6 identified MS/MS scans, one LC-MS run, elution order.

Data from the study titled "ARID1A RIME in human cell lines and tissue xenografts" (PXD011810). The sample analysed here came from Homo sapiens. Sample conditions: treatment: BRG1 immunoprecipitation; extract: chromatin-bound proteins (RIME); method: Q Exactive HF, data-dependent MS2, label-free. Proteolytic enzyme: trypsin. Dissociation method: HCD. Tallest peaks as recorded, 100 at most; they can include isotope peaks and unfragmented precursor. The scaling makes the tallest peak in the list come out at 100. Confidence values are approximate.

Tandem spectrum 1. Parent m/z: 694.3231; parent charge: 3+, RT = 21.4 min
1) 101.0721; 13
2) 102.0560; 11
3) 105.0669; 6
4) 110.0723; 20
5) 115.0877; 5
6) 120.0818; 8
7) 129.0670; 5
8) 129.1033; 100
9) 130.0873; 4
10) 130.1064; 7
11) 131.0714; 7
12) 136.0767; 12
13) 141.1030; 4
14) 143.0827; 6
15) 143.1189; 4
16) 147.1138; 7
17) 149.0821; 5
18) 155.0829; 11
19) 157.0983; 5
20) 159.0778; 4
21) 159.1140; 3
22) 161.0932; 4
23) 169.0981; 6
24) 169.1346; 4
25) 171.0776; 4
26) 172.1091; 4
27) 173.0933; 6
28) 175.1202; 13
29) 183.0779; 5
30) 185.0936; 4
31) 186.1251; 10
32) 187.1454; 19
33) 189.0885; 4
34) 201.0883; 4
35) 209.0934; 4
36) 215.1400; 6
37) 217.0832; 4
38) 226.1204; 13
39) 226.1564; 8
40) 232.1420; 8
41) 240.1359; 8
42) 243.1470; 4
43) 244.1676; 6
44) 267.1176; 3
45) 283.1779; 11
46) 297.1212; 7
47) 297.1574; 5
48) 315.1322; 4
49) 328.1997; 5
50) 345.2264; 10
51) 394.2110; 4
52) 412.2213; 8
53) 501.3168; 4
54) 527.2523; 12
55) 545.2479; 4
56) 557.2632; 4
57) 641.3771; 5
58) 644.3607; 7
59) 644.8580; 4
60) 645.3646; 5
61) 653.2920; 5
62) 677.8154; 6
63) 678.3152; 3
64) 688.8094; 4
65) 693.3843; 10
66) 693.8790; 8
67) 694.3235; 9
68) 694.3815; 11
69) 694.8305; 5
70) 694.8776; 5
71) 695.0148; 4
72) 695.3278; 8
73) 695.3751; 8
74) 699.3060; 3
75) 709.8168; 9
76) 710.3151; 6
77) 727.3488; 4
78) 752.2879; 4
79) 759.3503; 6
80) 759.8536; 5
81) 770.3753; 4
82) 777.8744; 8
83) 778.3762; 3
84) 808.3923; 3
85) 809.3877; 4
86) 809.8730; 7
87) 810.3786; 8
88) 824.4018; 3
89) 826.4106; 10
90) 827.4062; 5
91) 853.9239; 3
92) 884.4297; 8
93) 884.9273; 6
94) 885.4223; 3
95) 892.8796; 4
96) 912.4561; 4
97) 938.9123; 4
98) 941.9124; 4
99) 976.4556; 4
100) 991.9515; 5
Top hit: EANFTVSSMHGDM(ox)PQKER selected as M+1
Est. probability: 85%
Next best: something unlisted, probability 15%
Backbone bonds with an ion: 8 of 17; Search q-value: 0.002; Residues the ladder does not order: E1-A2, S7-M9, G11-E17
Explained peaks: immonium H at 110.0723 | immonium Q at 101.0721 | y1 at 175.1202 | a1 at 102.0560 | y12++ at 709.8168 | y14-CH4SO++ at 777.8744 | y14++ iso1 at 810.3786 | immonium F at 120.0818 | b3-H2O at 297.1212 | y14++ at 809.8730 | y13++ at 759.3503 | a2 at 173.0933 | y12++ iso1 at 710.3151 | y12-CH4SO++ at 677.8154 | y13++ iso1 at 759.8536 | b2-H2O at 183.0779 | b2 at 201.0883 | y9++ at 557.2632 | y13-CH4SO++ at 727.3488 | b3 at 315.1322 | y8-CH4SO at 912.4561 | y8 at 976.4556 | y14-CH4SO++ iso1 at 778.3762 | y12-CH4SO++ iso1 at 678.3152

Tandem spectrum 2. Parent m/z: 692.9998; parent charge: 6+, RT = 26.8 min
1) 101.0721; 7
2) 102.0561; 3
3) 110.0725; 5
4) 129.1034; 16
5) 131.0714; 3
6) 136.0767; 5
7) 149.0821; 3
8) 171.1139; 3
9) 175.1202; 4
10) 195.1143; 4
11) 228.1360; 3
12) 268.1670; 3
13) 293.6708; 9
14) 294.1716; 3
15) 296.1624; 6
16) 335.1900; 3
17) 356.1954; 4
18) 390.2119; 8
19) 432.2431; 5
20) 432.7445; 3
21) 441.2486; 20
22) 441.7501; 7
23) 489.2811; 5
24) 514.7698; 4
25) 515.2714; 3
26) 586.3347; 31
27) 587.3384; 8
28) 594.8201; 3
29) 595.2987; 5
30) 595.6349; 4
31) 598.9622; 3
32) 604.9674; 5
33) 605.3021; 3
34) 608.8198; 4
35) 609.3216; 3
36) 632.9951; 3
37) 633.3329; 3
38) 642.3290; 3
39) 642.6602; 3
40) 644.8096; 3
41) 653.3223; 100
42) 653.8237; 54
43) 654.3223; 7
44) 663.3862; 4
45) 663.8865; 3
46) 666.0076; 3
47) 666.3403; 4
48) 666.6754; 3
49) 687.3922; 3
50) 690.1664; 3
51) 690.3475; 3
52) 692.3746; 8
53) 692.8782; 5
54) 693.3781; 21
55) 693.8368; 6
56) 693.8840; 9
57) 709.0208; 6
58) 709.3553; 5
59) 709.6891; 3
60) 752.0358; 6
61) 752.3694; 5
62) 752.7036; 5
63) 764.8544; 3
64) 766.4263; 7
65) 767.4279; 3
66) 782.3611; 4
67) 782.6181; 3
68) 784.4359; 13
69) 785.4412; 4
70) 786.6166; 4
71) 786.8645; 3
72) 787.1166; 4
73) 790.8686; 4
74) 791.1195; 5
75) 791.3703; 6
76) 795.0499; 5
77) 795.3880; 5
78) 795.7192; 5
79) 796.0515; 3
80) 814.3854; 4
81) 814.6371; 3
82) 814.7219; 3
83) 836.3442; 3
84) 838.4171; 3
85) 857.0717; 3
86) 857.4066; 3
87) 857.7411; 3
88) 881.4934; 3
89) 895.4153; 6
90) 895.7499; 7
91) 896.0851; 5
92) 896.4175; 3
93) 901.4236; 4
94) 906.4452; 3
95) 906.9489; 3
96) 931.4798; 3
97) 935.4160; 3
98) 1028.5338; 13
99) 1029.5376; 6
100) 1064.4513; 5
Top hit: YKNRPGLSYHYAHSHLAEEEGEDKEDSQPPTPVSQR selected as M+1
Est. probability: 85%
Next best: YKNRPGLSYHYAHSHLAEEEGEDKEDSQ(deam)PPTPVSQR, probability 10%
Backbone bonds with an ion: 17 of 35; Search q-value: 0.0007; Residues the ladder does not order: Y1-H10, H13-H15, G21-E22, K24-Q28, P30-T31, S34-Q35
Explained peaks for the leading candidate: y5 at 586.3347 | y8++ at 441.2486 | y7 at 784.4359 | y5++ at 293.6708 | y5 iso1 at 587.3384 | y3 at 390.2119 | y8++ iso1 at 441.7501 | y7-H2O at 766.4263 | b23+++ iso1 at 895.7499 | immonium Q at 101.0721 | b19+++ at 752.0358 | b18+++ at 709.0208 | int(PPT) at 296.1624 | b23+++ at 895.4153 | y8-H2O++ at 432.2431 | b20+++ iso1 at 795.3880 | immonium Y at 136.0767 | b20+++ iso2 at 795.7192 | y4 at 489.2811 | immonium H at 110.0725 | b20+++ at 795.0499 | b18+++ iso1 at 709.3553 | b19+++ iso1 at 752.3694 | b19+++ iso2 at 752.7036 | b23+++ iso2 at 896.0851 | y7 iso1 at 785.4412 | b10++ at 608.8198 | b17+++ iso1 at 666.3403 | y1 at 175.1202 | y24+++ at 901.4236 | b16+++ at 642.3290 | b16+++ iso1 at 642.6602 | y8 at 881.4934 | b22+++ iso1 at 857.4066 | int(PGL) at 268.1670 | b15++ iso1 at 906.9489 | b15++ at 906.4452 | b17+++ at 666.0076 | y6-H2O++ at 335.1900 | b22+++ iso2 at 857.7411 | b18+++ iso2 at 709.6891 | b20+++ iso3 at 796.0515 | y8-H2O++ iso1 at 432.7445 | b11++ at 690.3475 | b17+++ iso2 at 666.6754 | b10++ iso1 at 609.3216 | b22+++ at 857.0717 | b23+++ iso3 at 896.4175 | immonium E at 102.0561 | y5++ iso1 at 294.1716 | y7-H2O iso1 at 767.4279

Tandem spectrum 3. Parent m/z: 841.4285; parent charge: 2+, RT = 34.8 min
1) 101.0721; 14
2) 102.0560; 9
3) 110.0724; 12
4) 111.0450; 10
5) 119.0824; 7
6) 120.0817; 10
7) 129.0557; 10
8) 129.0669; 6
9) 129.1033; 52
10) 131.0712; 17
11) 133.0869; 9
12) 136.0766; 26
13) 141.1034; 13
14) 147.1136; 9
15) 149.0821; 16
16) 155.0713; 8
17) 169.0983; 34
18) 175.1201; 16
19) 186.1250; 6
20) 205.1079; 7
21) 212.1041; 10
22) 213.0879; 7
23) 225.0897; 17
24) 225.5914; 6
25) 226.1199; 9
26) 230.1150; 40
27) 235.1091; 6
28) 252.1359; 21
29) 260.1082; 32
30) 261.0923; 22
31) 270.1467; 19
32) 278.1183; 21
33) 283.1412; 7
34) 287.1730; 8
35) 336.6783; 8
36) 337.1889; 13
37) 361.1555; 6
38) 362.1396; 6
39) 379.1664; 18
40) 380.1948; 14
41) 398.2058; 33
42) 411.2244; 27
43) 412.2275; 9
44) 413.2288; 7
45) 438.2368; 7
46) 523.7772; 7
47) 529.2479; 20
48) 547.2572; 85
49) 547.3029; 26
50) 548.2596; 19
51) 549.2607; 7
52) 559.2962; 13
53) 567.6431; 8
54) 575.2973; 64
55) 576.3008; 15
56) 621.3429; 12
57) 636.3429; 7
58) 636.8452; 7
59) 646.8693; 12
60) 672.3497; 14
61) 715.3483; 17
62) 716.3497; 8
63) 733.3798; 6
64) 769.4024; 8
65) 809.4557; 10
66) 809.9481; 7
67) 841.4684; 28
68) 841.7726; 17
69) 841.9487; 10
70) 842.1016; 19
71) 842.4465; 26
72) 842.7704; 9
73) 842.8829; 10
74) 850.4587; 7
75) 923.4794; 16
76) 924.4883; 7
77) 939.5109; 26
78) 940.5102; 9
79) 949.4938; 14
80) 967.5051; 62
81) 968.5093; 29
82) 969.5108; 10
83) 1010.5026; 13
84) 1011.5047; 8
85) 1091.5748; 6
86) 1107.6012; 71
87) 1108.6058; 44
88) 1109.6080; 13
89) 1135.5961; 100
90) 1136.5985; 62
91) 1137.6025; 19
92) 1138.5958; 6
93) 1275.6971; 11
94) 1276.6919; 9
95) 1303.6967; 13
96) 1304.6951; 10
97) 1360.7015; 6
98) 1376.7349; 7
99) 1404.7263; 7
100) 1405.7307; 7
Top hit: RPSYAPPPTPAPATQM
Est. probability: 99%
Backbone bonds with an ion: 7 of 15; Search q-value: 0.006; Residues the ladder does not order: R1-A5, P8-T9, P10-A11, P12-A13, Q15-M16
Explained peaks: b11 at 1135.5961 | y5 at 547.2572 | a11 at 1107.6012 | b5 at 575.2973 | b9 at 967.5051 | b11 iso1 at 1136.5985 | a11 iso1 at 1108.6058 | int(PATQ) at 398.2058 | y2-H2O at 260.1082 | b9 iso1 at 968.5093 | a5 at 547.3029 | a9 at 939.5109 | immonium Y at 136.0766 | y2-NH3 at 261.0923 | int(TPA-H2O) at 252.1359 | y2 at 278.1183 | y5-H2O at 529.2479 | b11 iso2 at 1137.6025 | y5 iso1 at 548.2596 | int(TPA) at 270.1467 | y3 at 379.1664 | y7 at 715.3483 | b5 iso1 at 576.3008 | b6 at 672.3497 | b9-H2O at 949.4938 | immonium Q at 101.0721 | a11 iso2 at 1109.6080 | int(PAPA) at 337.1889 | b11-H2O++ at 559.2962 | b13 at 1303.6967 | y10 at 1010.5026 | a13 at 1275.6971 | b9 iso2 at 969.5108 | b13 iso1 at 1304.6951 | a9 iso1 at 940.5102 | a13 iso1 at 1276.6919 | y7 iso1 at 716.3497 | y10 iso1 at 1011.5047 | b7 at 769.4024 | a14 at 1376.7349 | int(PAPAT) at 438.2368 | b10-H2O++ at 523.7772 | b14 iso1 at 1405.7307 | b14 at 1404.7263 | y5 iso2 at 549.2607 | b11 iso3 at 1138.5958 | y3-H2O at 361.1555 | y3-NH3 at 362.1396

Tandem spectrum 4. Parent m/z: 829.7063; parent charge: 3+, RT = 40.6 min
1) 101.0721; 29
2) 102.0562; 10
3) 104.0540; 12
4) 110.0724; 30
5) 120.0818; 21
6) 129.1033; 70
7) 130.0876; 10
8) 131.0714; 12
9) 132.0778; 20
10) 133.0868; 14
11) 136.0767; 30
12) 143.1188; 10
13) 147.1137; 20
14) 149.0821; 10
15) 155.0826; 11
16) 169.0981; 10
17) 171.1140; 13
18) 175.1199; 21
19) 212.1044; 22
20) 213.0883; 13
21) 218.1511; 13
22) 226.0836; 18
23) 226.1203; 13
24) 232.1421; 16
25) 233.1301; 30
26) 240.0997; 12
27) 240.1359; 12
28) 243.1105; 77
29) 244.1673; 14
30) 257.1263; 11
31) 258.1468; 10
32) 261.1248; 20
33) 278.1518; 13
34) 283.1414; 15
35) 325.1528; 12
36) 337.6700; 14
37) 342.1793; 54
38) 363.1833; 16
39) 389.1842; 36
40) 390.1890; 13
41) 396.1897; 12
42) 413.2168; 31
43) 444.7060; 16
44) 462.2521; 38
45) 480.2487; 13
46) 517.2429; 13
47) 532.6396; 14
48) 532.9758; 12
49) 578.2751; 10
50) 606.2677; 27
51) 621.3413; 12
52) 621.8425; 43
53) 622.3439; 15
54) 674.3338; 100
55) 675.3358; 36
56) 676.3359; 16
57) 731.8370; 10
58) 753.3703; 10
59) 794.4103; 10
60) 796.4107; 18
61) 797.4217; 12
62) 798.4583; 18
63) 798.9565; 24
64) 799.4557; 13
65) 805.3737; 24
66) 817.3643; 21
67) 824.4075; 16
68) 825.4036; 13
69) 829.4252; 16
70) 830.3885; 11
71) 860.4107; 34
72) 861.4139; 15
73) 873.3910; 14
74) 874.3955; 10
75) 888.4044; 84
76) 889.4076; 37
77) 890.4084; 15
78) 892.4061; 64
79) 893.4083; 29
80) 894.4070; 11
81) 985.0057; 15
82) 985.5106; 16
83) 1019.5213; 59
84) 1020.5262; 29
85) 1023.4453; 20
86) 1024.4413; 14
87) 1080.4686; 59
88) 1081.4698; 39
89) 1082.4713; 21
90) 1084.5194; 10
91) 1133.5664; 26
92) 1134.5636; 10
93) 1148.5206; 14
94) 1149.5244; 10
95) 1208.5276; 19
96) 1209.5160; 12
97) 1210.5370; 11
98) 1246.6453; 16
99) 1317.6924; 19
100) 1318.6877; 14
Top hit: RNSM(ox)TPNAPYQQGMSMPDVMGR selected as M+3
Est. probability: 95%
Backbone bonds with an ion: 14 of 21; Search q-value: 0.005; Residues the ladder does not order: R1-T5, P6-N7, P9-Y10, P17-D18
Explained peaks: y6 at 674.3338 | b8 at 888.4044 | y8 at 892.4061 | y10 at 1080.4686 | y10 iso1 at 1081.4698 | y4 at 462.2521 | b8 iso1 at 889.4076 | int(PYQ) at 389.1842 | y6 iso1 at 675.3358 | a8 at 860.4107 | immonium Y at 136.0767 | y8 iso1 at 893.4083 | immonium Q at 101.0721 | b5 at 606.2677 | y7 at 805.3737 | y10 iso2 at 1082.4713 | y1 at 175.1199 | b7 at 817.3643 | y9 at 1023.4453 | y11 at 1208.5276 | y6 iso2 at 676.3359 | y2 at 232.1421 | b8++ at 444.7060 | y3 at 363.1833 | b8-CH4SO at 824.4075 | a8 iso1 at 861.4139 | int(PNA) at 283.1414 | b8 iso2 at 890.4084 | y6++ at 337.6700 | y9 iso1 at 1024.4413 | b10 at 1148.5206 | int(PYQQ) at 517.2429 | int(PYQ) iso1 at 390.1890 | b8-CH4SO iso1 at 825.4036 | immonium M at 104.0540 | y8 iso2 at 894.4070 | b10-CH4SO at 1084.5194 | a5 at 578.2751 | b7-CH4SO at 753.3703 | b10 iso1 at 1149.5244

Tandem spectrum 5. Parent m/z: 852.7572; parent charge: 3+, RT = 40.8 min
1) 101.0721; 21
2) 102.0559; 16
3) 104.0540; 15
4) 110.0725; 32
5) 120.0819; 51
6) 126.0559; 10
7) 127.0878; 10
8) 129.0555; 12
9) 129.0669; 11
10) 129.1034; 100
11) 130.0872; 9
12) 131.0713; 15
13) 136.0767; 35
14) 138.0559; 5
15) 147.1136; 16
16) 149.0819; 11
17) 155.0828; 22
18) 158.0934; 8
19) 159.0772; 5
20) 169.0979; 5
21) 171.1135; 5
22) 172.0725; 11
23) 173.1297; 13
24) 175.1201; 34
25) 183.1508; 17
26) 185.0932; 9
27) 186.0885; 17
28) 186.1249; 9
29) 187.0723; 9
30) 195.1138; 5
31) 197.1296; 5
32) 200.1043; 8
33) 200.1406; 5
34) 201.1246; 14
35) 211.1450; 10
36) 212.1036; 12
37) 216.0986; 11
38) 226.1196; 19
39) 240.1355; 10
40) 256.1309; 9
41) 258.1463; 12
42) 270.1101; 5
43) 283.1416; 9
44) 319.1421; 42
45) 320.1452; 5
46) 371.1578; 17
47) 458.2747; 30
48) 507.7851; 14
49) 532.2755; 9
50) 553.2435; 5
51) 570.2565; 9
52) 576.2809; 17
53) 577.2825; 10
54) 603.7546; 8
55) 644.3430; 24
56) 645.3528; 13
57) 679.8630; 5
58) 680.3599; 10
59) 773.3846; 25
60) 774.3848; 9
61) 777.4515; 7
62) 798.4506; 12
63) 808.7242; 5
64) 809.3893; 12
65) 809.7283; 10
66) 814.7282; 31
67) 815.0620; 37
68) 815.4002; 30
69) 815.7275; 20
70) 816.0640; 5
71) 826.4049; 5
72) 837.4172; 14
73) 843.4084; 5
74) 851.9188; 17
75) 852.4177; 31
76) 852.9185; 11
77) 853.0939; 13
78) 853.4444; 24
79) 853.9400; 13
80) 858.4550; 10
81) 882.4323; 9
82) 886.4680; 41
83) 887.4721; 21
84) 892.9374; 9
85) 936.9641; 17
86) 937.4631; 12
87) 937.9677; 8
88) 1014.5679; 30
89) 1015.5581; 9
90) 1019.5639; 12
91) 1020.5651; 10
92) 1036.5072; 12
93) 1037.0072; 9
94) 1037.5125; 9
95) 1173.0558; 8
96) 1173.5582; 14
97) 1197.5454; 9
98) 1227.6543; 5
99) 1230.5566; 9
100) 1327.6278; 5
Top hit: IPGTDAQAQAEDMNVKLEGEPSVR selected as M+1
Est. probability: 99%
Backbone bonds with an ion: 12 of 23; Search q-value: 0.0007; Residues the ladder does not order: G3-D5, A6-Q7, A8-Q9, A10-D12, M13-V15, G19-E20, P21-V23
Explained peaks: y8 at 886.4680 | y23+++ iso1 at 815.0620 | y1 at 175.1201 | y23+++ at 814.7282 | parent+++ at 852.4177 | y9 at 1014.5679 | y4 at 458.2747 | y23+++ iso2 at 815.4002 | y7 at 773.3846 | y6 at 644.3430 | immonium Q at 101.0721 | y8 iso1 at 887.4721 | y23+++ iso3 at 815.7275 | int(PGTD) at 371.1578 | a2 at 183.1508 | y17++ at 936.9641 | immonium E at 102.0559 | immonium M at 104.0540 | y9++ at 507.7851 | y15++ at 837.4172 | y22++ iso1 at 1173.5582 | y17++ iso1 at 937.4631 | y19++ at 1036.5072 | y12++ iso1 at 680.3599 | b2 at 211.1450 | y16-NH3++ at 892.9374 | y19++ iso1 at 1037.0072 | b9 at 882.4323 | y19++ iso2 at 1037.5125 | y7 iso1 at 774.3848 | b12 at 1197.5454 | int(PGT) at 256.1309 | int(PGTDAQ) at 570.2565 | y22++ at 1173.0558 | y17++ iso2 at 937.9677 | y1-NH3 at 158.0934 | y12++ at 679.8630

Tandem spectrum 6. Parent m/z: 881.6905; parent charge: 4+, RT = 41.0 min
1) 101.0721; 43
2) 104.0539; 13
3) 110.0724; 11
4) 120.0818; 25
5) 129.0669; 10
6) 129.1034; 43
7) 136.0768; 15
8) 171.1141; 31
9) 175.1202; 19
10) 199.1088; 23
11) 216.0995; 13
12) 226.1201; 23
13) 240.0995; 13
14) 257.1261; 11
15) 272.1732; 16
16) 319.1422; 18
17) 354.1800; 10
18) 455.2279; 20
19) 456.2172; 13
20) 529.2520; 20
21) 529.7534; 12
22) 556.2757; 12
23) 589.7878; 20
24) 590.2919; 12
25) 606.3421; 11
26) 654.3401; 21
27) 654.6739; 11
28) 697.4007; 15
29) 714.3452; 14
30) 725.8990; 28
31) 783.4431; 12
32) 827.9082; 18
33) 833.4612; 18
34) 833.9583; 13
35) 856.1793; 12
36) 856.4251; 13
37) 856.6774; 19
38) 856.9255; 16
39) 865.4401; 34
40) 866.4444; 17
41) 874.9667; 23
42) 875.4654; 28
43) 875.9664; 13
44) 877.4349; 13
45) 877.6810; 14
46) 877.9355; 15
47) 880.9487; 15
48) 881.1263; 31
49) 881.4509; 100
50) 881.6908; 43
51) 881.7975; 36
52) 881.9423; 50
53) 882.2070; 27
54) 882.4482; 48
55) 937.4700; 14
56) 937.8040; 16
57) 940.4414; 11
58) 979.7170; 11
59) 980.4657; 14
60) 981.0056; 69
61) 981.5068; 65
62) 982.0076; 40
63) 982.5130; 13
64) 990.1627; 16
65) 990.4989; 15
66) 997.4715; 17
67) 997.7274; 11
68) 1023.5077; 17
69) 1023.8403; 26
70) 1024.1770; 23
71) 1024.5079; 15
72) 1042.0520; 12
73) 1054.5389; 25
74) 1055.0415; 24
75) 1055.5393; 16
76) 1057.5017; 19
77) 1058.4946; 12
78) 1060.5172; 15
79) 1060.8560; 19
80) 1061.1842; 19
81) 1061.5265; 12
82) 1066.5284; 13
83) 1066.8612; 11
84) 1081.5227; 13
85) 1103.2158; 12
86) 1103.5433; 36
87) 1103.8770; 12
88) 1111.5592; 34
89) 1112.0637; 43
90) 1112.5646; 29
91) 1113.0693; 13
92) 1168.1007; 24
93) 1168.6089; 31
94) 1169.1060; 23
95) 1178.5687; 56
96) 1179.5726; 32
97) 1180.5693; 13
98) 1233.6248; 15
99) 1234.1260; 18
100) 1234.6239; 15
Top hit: TPQQTSASQQMLNFPDKGKEKPTDMQNFGLR selected as M+1
Est. probability: 99%
Backbone bonds with an ion: 17 of 30; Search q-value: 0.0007; Residues the ladder does not order: S6-A7, S8-Q10, P15-D16, K17-K21, M25-Q26, N27-L30
Explained peaks: y17++ at 981.0056 | y17++ iso1 at 981.5068 | y10 at 1178.5687 | immonium Q at 101.0721 | y19++ iso1 at 1112.0637 | y17++ iso2 at 982.0076 | y7 at 865.4401 | y19++ at 1111.5592 | y10 iso1 at 1179.5726 | a2 at 171.1141 | y20++ iso1 at 1168.6089 | y19++ iso2 at 1112.5646 | y15++ iso1 at 875.4654 | y27+++ iso1 at 1023.8403 | immonium F at 120.0818 | y18++ at 1054.5389 | y20++ at 1168.1007 | y18++ iso1 at 1055.0415 | y27+++ iso2 at 1024.1770 | y20++ iso2 at 1169.1060 | y15++ at 874.9667 | b2 at 199.1088 | int(PQ) at 226.1201 | y17+++ at 654.3401 | y10++ at 589.7878 | b4 at 455.2279 | y1 at 175.1202 | y30++++ iso2 at 856.6774 | b10 at 1057.5017 | y21++ iso1 at 1234.1260 | int(NFG) at 319.1422 | y27+++ at 1023.5077 | y7 iso1 at 866.4444 | y30++++ iso3 at 856.9255 | y18++ iso2 at 1055.5393 | y21++ iso2 at 1234.6239 | y21++ at 1233.6248 | y27+++ iso3 at 1024.5079 | b7 at 714.3452 | y8 at 980.4657 | y15++ iso2 at 875.9664 | y30++++ iso1 at 856.4251 | y19++ iso3 at 1113.0693 | y9 at 1081.5227 | immonium M at 104.0539 | y17++ iso3 at 982.5130 | y10 iso2 at 1180.5693 | int(SQ) at 216.0995 | y10++ iso1 at 590.2919 | y30++++ at 856.1793 | b5 at 556.2757 | int(QQ) at 257.1261 | y5 at 606.3421 | y17+++ iso1 at 654.6739 | int(PQQ) at 354.1800